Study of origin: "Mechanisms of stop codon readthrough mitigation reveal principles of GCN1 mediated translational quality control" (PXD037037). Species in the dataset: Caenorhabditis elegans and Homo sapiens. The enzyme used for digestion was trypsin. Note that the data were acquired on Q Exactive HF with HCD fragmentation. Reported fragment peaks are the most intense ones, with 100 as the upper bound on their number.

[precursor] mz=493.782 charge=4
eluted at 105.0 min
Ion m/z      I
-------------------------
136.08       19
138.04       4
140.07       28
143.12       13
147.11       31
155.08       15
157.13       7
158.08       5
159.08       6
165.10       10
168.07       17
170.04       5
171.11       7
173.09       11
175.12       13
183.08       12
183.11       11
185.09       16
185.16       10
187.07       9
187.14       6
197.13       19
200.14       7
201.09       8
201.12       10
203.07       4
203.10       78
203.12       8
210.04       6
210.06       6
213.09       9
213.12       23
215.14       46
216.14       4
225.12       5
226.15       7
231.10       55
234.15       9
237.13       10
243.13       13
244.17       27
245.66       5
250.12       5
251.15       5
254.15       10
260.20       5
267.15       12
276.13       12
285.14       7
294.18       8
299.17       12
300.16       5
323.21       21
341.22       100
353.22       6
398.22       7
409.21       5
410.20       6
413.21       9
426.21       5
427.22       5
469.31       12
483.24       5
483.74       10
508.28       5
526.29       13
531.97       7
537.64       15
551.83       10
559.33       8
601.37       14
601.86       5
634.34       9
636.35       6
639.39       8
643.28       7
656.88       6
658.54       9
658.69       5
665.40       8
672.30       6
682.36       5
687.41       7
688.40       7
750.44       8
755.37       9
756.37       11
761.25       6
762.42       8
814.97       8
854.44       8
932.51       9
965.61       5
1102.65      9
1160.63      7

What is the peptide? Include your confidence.
TEIEGLQVHFLHVKPPK
Match probability: 0.99

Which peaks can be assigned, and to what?
147.11 is y1; 171.11 is y3^2+; 203.10 is a2; 213.09 is b2-18; 226.15 is y2-18; 231.10 is b2; 244.17 is y2; 299.17 is int(GLQ); 300.16 is int(IEG); 323.21 is y3-18; 341.22 is y3; 353.22 is y6^2+; 398.22 is int(HFL); 469.31 is y4; 551.83 is y9^2+; 601.37 is y10^2+; 634.34 is b11^2+; 656.88 is y11-17^2+; 750.44 is y13^2+; 814.97 is y14^2+; 965.61 is y8; 1102.65 is y9

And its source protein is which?
Epoxide hydrolase (CELE_W01A11.1, Q23068, Caenorhabditis elegans), residues 121 to 137.

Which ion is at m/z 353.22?
You are looking at y6^2+ at m/z 353.22, which corresponds to the last 6 residues (HVKPPK), charge 2+.

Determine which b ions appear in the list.
b2 and b11.